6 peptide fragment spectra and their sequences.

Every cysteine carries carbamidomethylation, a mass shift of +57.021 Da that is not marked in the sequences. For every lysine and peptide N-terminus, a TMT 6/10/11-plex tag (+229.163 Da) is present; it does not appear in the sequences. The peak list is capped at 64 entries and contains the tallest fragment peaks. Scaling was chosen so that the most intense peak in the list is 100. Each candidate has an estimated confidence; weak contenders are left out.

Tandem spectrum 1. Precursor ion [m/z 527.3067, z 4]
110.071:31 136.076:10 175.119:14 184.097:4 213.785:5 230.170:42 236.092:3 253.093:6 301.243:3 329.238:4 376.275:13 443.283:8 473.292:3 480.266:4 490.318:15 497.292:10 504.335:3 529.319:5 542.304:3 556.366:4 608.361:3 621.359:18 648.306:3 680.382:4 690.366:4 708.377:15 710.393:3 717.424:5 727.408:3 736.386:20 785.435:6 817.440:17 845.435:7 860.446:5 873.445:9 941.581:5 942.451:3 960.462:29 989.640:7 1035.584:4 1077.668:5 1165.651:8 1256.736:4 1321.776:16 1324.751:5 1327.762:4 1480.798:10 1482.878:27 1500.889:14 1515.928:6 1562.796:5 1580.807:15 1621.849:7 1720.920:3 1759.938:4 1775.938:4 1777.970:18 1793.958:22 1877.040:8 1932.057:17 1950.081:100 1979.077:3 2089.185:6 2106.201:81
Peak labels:
parent 2106.201
intact tag 230.170
y12 1777.970
y7 1321.776
y1 175.119
b3 443.283
b6 785.435
b4 556.366
b1 329.238
b8 1256.736
a1 301.243
y8-NH3(2+) 710.393
Proposed sequence: VGGLNDKNCTGKR (confidence 0.90)
Precursor error: -0.3 ppm
Cleavages seen: 6 of 12
Species: Homo sapiens
Measured neutral mass: 2105.198 Da

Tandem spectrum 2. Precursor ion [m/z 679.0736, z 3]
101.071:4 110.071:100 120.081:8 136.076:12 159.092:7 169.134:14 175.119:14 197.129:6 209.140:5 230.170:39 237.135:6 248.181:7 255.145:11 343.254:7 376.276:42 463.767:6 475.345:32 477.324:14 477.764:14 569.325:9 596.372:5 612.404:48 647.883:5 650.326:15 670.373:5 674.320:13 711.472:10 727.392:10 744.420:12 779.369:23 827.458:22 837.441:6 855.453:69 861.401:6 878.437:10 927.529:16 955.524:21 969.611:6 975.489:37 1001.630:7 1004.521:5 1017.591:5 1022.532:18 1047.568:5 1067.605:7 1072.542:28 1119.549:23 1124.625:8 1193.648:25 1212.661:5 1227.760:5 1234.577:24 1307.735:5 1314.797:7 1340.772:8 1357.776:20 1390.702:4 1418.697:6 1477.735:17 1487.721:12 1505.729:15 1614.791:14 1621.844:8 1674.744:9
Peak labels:
immonium H 110.071
b6 855.453
y3 612.404
y1 376.276
intact tag 230.170
y2 475.345
b10-H2O 1193.648
a6 827.458
b7(2+) 477.764
y4 711.472
b5 727.392
b3 569.325
b9 1124.625
b8 1067.605
b6-H2O 837.441
b4 670.373
immonium Q 101.071
Proposed sequence: TTHTGQVLGSLVHVK (confidence 0.99)
Precursor error: -0.1 ppm
Cleavages seen: 11 of 14
Species: Homo sapiens
Measured neutral mass: 2034.199 Da

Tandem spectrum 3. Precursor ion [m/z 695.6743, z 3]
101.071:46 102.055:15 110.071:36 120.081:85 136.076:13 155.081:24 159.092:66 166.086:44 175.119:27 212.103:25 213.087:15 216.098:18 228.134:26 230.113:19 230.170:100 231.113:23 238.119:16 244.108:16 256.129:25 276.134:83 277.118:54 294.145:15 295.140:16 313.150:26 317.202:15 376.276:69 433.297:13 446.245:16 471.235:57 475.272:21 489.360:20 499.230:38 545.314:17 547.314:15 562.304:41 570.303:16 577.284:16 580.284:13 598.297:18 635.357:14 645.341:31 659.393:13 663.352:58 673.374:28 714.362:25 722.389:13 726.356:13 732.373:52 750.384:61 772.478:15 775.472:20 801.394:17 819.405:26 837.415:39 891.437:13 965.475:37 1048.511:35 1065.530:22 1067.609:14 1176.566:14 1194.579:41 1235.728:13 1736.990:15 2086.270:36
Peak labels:
intact tag 230.170
immonium F 120.081
y2-H2O 276.134
immonium W 159.092
b6 750.384
b5 663.352
int GWVQ 471.235
y2-NH3 277.118
b6-H2O 732.373
immonium Q 101.071
y1 166.086
b4 562.304
b10 1194.579
b7 837.415
int PGTGW 499.230
b8 965.475
b9-H2O 1048.511
b5-H2O 645.341
b7-H2O 819.405
int PGTG 313.150
int PGT 256.129
b3 475.272
int PGTGWV 598.297
int GTG 216.098
int PGT-H2O 238.119
b1 317.202
y2 294.145
b10-H2O 1176.566
a5 635.357
y8 891.437
a6 722.389
Proposed sequence: STGSTSSQTQPGTGWVQF (confidence 0.99)
Precursor error: -0.1 ppm
Cleavages seen: 10 of 17
Species: Homo sapiens
Measured neutral mass: 2084.001 Da

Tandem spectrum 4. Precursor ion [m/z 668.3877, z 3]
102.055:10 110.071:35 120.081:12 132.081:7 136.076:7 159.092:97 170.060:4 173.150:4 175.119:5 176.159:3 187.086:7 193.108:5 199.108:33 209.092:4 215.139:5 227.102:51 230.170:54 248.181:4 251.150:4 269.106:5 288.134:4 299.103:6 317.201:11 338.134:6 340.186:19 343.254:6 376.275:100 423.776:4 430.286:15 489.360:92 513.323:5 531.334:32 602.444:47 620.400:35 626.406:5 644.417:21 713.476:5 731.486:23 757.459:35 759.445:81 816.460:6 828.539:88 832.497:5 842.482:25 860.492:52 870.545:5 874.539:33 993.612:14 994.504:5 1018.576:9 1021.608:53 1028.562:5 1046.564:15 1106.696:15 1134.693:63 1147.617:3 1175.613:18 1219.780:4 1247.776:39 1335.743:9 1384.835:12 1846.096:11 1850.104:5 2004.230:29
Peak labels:
y1 376.275
immonium W 159.092
y2 489.360
y5 828.539
b5 759.445
intact tag 230.170
b6 860.492
int EP 227.102
y3 602.444
int EP-CO 199.108
b3 531.334
b6-H2O 842.482
y4 731.486
b4 644.417
int PEL 340.186
b8 1175.613
b2 430.286
b7 1046.564
b1 317.201
immonium E 102.055
a7 1018.576
b7-H2O 1028.562
a6 832.497
b3-H2O 513.323
y4-H2O 713.476
b4-H2O 626.406
int LT 215.139
int TW 288.134
int EP-H2O 209.092
a8 1147.617
Proposed sequence: SLTLDTWEPELLK (confidence 0.99)
Precursor error: +1.0 ppm
Cleavages seen: 12 of 12
Species: Homo sapiens
Measured neutral mass: 2002.141 Da

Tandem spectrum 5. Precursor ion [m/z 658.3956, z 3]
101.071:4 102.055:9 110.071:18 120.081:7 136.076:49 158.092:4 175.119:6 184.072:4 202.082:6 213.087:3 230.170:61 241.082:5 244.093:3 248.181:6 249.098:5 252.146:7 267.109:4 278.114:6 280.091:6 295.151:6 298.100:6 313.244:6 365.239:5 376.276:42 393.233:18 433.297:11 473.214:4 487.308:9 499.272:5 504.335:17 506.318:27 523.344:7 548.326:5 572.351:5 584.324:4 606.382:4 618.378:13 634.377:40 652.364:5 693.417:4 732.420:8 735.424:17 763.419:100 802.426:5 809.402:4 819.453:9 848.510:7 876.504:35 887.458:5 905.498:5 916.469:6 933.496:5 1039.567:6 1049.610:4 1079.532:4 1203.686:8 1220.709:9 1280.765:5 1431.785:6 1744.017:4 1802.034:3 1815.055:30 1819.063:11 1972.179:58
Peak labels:
intact tag 230.170
y1 376.276
b8 1280.765
y6 905.498
b3 499.272
y4 693.417
Proposed sequence: GPDVKLPDMSVK (confidence 0.90)
Precursor error: +0.7 ppm
Cleavages seen: 4 of 11
Species: Homo sapiens
Measured neutral mass: 1972.165 Da

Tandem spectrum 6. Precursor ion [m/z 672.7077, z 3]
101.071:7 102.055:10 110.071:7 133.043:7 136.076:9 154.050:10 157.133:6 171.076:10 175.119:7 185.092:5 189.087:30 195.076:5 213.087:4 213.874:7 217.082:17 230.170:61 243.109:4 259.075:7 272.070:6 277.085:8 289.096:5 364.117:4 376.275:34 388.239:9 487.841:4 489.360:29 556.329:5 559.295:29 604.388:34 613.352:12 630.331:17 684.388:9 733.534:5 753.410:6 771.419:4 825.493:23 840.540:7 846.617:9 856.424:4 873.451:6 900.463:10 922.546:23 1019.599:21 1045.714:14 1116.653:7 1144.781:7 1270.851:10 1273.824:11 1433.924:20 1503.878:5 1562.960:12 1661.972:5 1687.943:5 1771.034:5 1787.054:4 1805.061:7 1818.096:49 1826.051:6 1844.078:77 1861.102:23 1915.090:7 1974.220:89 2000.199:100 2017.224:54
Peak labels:
intact tag 230.170
y9 825.493
y10 922.546
y11 1019.599
b5 613.352
immonium E 102.055
b8 900.463
b6 684.388
b2 388.239
y1 175.119
y12 1116.653
b7-H2O 753.410
b4 556.329
b7 771.419
Proposed sequence: SAPAGASEPPPPGGVGLGIR (confidence 0.90)
Precursor error: +0.5 ppm
Cleavages seen: 10 of 19
Species: Homo sapiens
Measured neutral mass: 2015.101 Da

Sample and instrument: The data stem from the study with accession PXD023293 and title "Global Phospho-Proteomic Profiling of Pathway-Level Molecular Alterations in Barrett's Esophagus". Sample origin: Homo sapiens. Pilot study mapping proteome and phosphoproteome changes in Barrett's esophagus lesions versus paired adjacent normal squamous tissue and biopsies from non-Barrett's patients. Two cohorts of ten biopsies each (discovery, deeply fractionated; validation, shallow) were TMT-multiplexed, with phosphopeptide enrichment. The protease here was trypsin. The peptides were measured on Q Exactive HF-X. Charge deconvolution was applied to those fragments whose charge was readable.